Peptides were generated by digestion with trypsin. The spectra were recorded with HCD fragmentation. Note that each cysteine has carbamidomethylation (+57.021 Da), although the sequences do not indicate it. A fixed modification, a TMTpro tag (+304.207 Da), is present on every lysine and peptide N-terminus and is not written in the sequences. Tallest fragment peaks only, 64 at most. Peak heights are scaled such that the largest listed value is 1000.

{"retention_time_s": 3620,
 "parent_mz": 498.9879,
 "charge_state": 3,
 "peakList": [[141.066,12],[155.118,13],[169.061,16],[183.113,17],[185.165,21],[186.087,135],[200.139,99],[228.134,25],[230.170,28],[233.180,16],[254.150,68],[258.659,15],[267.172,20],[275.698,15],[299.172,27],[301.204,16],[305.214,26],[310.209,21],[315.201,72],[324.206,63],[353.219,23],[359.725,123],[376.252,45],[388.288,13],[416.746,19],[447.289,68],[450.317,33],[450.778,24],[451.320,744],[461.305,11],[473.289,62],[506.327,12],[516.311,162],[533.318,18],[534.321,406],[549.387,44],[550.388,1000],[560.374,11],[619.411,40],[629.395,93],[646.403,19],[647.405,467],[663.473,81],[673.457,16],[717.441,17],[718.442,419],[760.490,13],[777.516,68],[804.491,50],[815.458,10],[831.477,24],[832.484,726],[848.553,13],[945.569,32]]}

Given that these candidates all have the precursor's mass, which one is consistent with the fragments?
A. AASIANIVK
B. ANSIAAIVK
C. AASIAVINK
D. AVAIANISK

The peptide is AASIANIVK (A).

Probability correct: 0.99
Peak identities: 451.320 y1 +K | 550.388 y2 +V | 275.698 y2^2 | 663.473 y3 +I | 777.516 y4 +N | 848.553 y5 +A | 376.252 b1 +A | 447.289 b2 +A | 534.321 b3 +S | 647.405 b4 +I | 718.442 b5 +A | 832.484 b6 +N | 945.569 b7 +I | 760.490 y4-NH3 | 516.311 b3-H2O | 629.395 b4-H2O | 815.458 b6-NH3 | 506.327 a3 | 619.411 a4 | 804.491 a6 | 186.087 int AN | 200.139 int NI-CO | 228.134 int NI | 299.172 int IAN | 305.214 cleaved tag